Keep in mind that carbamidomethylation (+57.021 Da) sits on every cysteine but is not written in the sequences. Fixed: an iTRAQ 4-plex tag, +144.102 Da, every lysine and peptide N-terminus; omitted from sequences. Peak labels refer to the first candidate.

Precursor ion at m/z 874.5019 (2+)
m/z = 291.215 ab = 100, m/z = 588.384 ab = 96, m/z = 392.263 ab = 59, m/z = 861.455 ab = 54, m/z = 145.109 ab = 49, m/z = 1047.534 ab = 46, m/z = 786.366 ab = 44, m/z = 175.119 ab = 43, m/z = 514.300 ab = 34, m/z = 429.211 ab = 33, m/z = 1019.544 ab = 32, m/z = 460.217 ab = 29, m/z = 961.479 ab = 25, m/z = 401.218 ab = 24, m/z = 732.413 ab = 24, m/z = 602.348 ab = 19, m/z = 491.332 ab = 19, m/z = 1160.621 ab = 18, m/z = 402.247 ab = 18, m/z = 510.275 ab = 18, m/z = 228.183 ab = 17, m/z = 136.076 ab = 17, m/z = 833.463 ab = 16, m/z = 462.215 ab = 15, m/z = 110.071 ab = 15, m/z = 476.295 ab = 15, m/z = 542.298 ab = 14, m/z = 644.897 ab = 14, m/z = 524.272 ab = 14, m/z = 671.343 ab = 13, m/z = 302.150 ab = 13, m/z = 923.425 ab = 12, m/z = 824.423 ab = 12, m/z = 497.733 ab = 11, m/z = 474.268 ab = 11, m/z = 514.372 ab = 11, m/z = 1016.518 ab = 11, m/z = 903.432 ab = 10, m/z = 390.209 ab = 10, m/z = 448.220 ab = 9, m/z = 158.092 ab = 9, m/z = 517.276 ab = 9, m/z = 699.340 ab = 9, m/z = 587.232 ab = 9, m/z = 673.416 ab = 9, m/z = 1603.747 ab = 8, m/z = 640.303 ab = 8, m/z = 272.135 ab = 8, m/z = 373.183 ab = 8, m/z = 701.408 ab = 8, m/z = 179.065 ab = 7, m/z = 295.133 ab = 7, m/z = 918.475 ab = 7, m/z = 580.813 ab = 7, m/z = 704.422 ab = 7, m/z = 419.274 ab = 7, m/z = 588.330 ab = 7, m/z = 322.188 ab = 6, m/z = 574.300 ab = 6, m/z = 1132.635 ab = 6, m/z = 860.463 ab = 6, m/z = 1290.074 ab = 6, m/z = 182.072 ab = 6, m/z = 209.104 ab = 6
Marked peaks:
- 291.215: y1
- 588.384: y4
- 392.263: y2
- 861.455: b5
- 145.109: intact tag
- 1047.534: b6
- 429.211: int EWI
- 1019.544: a6
- 460.217: b3
- 732.413: b4
- 491.332: y3
- 1160.621: b7
- 833.463: a5
- 644.897: y8(2+)
- 524.272: b6(2+)
- 517.276: int EDK
- 701.408: int KEWI
- 580.813: b7(2+)
- 704.422: a4
- 588.330: int KEW
Putative peptide: AEDKEWIPVTK
Confidence: firm, 99%
Modified residues: only the fixed ones
Formula: C72[13C]9H130N17[15N]3O22
Calculated monoisotopic mass: 1746.9882 Da
Share of listed intensity explained: 52%
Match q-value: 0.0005
Protein match: Small ribosomal subunit protein uS5 (Rps2, P25444)
Location: 55-65
Protein's organism: Mus musculus
Order not fixed by the main ion series: A1-D3

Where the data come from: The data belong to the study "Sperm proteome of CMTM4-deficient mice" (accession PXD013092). The sample is from Mus musculus. Proteins were subjected to digestion with trypsin. Data acquired on Q Exactive.